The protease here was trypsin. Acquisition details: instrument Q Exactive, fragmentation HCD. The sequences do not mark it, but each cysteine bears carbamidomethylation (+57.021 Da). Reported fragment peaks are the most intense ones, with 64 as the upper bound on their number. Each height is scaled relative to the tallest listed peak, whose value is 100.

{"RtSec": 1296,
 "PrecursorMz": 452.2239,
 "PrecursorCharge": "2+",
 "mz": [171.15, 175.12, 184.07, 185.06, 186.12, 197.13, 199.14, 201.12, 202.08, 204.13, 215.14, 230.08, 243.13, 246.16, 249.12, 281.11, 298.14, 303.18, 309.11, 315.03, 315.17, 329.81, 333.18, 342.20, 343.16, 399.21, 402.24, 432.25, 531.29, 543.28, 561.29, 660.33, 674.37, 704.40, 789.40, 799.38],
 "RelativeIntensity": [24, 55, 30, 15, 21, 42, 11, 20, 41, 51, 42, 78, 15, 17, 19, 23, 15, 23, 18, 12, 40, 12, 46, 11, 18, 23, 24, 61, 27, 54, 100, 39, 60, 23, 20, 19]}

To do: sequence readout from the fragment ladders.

In neutral form, the 2+ precursor at m/z 452.2239 has a mass of 902.433 Da.

y ions: C-terminus first, starting mass water plus a proton (19.018):
y2 204.13: +185.11 = a mass that would fit G + K
y3 333.18: +129.05 = E
y4 432.25: +99.07 = V
y5 561.29: +129.04 = E
y6 674.37: +113.08 = L/I
y7 789.40: +115.03 = D
MH+ minus the last y ion: 114.04 = N

b series, read from the N-terminus, starting from a proton (1.007):
b2 230.08: +229.07 = a mass that would fit D + N
b3 343.16: +113.08 = L/I

Sequence with mass gaps: NDLEVE{185.11}. Mass does not tell L from I, so L stands for either.

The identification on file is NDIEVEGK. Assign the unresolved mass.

- GK: calculated 185.116, observed 185.11
The peptide's calculated mass is 902.435 Da.

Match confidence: 99%
Assignments: 186.12 = y(2)-H2O | 202.08 = a(2) | 204.13 = y(2) | 215.14 = internal-IE-CO | 230.08 = b(2) | 243.13 = internal-IE | 315.17 = a(3) | 333.18 = y(3) | 342.20 = internal-IEV | 343.16 = b(3) | 432.25 = y(4) | 543.28 = y(5)-H2O | 561.29 = y(5) | 674.37 = y(6) | 789.40 = y(7)